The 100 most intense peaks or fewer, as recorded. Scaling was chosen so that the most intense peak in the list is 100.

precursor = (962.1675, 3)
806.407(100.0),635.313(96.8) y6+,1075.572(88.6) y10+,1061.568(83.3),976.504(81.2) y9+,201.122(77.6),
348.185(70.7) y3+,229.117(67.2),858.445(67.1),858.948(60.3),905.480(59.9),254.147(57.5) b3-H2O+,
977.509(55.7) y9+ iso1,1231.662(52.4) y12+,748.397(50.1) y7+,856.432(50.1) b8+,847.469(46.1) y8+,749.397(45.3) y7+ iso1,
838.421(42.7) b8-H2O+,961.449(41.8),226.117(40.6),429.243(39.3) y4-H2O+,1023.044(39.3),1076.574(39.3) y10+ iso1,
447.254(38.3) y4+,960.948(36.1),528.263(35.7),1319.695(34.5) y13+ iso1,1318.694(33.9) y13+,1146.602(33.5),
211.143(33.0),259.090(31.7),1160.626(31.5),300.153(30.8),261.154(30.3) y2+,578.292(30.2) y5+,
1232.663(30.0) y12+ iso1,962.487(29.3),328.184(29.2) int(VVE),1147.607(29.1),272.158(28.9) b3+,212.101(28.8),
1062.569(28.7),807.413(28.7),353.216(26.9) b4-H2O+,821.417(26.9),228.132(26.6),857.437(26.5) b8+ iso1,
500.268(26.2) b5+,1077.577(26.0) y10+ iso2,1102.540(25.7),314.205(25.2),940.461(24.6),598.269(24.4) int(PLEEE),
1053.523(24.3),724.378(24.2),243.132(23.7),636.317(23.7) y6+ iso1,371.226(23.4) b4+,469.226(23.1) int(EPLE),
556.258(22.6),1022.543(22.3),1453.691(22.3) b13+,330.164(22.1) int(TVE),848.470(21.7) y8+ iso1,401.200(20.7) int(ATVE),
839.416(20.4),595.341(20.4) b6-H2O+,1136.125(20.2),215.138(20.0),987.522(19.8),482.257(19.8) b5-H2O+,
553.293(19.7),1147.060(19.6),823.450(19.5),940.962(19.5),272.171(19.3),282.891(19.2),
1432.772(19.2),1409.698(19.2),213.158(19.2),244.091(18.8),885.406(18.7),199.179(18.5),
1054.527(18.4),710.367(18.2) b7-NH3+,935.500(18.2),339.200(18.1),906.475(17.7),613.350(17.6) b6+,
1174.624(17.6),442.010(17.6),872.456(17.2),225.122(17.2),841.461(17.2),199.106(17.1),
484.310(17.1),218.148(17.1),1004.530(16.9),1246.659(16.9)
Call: VATVELNEPLEEELSGVVEVIGMVSNK
Posterior probability: 99%
Lower-ranked matches: none
Mods: none; Elemental formula: C125H210N30O45S; Precursor error: +0.7 ppm; Share of listed intensity explained: 44%; Cleavages seen: 17 of 26; From protein: Replication protein A3 (RPA3, A0A671W8P5); Taxon: Sparus aurata

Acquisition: The sample was obtained from Sparus aurata. Sample conditions: material: skin mucus; treatment: hypoxia. The protein sample was treated with trypsin for digestion. These spectra were measured on Q Exactive.